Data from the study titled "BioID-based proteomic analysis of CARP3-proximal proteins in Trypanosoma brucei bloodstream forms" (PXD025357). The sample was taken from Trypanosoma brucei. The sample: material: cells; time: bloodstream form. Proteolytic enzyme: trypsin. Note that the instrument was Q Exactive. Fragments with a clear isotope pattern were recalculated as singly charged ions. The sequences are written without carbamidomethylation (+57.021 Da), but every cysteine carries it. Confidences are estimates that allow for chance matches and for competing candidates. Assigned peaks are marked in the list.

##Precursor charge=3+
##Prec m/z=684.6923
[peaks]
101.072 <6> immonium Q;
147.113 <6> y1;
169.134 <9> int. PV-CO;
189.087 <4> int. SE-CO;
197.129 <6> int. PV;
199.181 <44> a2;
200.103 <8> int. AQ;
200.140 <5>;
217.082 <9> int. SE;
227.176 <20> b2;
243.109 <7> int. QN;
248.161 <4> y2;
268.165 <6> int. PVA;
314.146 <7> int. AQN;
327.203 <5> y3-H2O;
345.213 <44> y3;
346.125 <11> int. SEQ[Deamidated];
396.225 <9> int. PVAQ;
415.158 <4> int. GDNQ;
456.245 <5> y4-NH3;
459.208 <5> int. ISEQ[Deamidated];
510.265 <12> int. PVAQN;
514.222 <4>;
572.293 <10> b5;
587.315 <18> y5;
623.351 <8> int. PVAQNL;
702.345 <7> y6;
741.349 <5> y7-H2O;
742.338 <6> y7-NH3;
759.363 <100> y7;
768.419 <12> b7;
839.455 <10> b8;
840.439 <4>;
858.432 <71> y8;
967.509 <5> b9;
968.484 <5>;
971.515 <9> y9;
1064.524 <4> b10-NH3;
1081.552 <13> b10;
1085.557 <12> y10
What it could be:
1. LISEQ[Deamidated]PVAQNLVGDNQPTK (95%)
Intensity explained: 97% | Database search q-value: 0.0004 | From protein: Variant surface glycoprotein MITAT 1.2 (P26332) | Location: 341-359 | Species: Trypanosoma brucei | Neutral mass: 2051.055 Da